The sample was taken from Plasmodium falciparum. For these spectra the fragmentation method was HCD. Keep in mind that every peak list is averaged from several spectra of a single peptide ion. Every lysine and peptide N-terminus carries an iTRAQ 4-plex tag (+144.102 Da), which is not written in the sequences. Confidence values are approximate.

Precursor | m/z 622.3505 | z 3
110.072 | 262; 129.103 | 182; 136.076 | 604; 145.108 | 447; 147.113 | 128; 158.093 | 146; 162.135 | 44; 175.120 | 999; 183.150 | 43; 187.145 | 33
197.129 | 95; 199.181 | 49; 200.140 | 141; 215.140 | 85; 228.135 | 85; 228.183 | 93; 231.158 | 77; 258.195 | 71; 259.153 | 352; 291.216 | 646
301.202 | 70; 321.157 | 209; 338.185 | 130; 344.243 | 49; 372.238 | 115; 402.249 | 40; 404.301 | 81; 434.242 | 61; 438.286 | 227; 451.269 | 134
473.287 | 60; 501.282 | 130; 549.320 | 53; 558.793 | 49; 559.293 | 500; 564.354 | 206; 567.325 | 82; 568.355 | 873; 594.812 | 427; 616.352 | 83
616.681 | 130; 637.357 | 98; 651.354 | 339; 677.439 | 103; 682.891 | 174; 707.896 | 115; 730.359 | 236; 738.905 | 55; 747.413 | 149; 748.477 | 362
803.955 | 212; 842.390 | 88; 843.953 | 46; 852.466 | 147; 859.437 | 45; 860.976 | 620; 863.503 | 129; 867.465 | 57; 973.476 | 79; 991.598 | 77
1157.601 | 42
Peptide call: NLENDKDAIIIYR (confident)
Mods: only the fixed ones | Formula: C77[13C]6H137N21[15N]2O25 | Bond coverage: 11 of 12
Fragment assignments:
175.120  y(1)
568.355  y(8)++
136.076  imm Y
559.293  b(7)++
145.108  whole tag
594.812  b(8)++
748.477  y(6)
259.153  b(1)
651.354  b(9)++
730.359  b(5)
803.955  y(12)++
321.157  y(2)-NH3
564.354  y(4)
682.891  y(10)++
747.413  y(11)++
158.093  y(1)-NH3
451.269  y(3)
338.185  y(2)
616.681  parent-NH3+++
501.282  b(3)
863.503  y(7)
372.238  b(2)
707.896  b(10)++
677.439  y(5)
616.352  parent-H2O+++
231.158  a(1)
434.242  y(3)-NH3
473.287  a(3)
738.905  y(11)-NH3++
344.243  a(2)